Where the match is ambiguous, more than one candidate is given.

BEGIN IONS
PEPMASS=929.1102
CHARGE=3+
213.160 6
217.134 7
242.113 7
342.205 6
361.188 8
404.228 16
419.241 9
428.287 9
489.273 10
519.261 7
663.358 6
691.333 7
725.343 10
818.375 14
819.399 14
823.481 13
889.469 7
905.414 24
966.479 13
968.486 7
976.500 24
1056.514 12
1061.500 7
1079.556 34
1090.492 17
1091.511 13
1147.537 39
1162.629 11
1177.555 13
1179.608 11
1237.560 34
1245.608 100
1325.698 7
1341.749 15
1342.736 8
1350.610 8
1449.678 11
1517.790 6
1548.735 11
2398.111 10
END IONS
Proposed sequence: SGPFGQVFRPDNFVFGQSGAGNN(+0.98)WAK (0.80); else SGPFGQVFRPDNFVFGQSGAGN(+0.98)NWAK (0.05)
The doubt is over which residue is modified.
Neutral mass: 2784.309 Da
Ion assignments, assuming the first: 404.228 = y3, 519.261 = y4, 818.375 = y8, 905.414 = y9, 1090.492 = y11, 1237.560 = y12, 242.113 = b3, 976.500 = b9, 1449.678 = b13, 725.343 = b13++, 1548.735 = b14, 1056.514 = b10-NH3, 361.188 = int NFV

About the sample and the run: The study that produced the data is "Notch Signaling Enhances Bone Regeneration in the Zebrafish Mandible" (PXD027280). The sample was obtained from Danio rerio. Homogenized mandible tissue protein (200 µg) digested by FASP with LysC and trypsin, C18 desalted; nanoUPLC 180 min reversed-phase gradient on Q Exactive HF, positive ESI, Top15 data-dependent HCD. Recorded for this sample: material: regenerating mandible tissue. The proteins underwent trypsin digestion. Analysis was carried out on Q Exactive HF. Where isotope peaks gave a fragment's charge, it was converted to its singly charged m/z.